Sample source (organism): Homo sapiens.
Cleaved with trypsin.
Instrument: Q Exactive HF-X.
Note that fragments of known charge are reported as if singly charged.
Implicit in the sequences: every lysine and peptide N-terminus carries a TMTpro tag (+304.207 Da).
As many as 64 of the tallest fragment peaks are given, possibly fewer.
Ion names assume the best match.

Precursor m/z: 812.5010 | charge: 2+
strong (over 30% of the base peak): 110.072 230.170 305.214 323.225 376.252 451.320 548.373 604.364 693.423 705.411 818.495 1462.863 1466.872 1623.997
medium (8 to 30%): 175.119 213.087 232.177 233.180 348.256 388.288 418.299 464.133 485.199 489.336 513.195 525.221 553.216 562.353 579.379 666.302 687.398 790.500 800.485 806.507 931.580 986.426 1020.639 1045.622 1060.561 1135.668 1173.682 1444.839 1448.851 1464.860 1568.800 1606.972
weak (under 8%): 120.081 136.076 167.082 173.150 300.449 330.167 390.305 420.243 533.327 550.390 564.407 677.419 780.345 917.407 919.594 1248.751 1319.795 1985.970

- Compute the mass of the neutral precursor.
  With 1.00728 as the proton mass, (m/z − 1.00728) × 2 = 1622.987 Da.

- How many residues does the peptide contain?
  It contains 9 residues.

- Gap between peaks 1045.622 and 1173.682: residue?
  With a residue mass of 128.059, glutamine (Q) matches the gap of 128.060.

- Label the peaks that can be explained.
  tag ion: 305.214
int. IDT: 330.167
a_1: 348.256
b_1: 376.252
y_1: 451.320
b_2: 489.336
y_2-NH3: 562.353
y_2: 579.379
b_3: 604.364
a_4: 677.419
b_4-H2O: 687.398
y_3: 693.423
b_4: 705.411
a_5: 790.500
b_5-H2O: 800.485
y_4: 806.507
b_5: 818.495
y_5: 919.594
b_6: 931.580
y_6: 1020.639
b_7: 1045.622
y_7: 1135.668
b_8: 1173.682
y_8: 1248.751
p: 1623.997

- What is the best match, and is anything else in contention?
  AIDTIINQK
Est. probability: 99%

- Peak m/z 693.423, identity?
  The peak at m/z 693.423 belongs to y_3, i.e. the last 3 residues (NQK), charge 1+.